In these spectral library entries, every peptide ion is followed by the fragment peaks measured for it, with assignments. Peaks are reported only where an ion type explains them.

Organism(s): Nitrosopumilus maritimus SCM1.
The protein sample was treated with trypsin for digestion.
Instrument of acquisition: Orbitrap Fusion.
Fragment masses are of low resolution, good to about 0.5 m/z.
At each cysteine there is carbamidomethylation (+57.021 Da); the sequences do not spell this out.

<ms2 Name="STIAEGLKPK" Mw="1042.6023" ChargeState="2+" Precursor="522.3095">
<mzs>129.17 147.06 161.09 189.12 227.20 244.18 284.20 302.18 372.29 373.25 428.24 542.41 543.34 671.46 742.47 743.49 855.57 856.57</mzs>
<intensities>49 26 19 37 16 28 42 13 17 13 26 32 14 45 100 38 31 16</intensities>
<assignment>"y1-H2O" "y1" "a2" "b2" "y2-NH3" "y2" "b3-H2O" "b3" "y3" "b4" "y8(2+)" "y5" "y5 isotope" "y6" "y7" "y7 isotope" "y8" "y8 isotope"</assignment>
</ms2>
Confidence in the match: near certain, 99%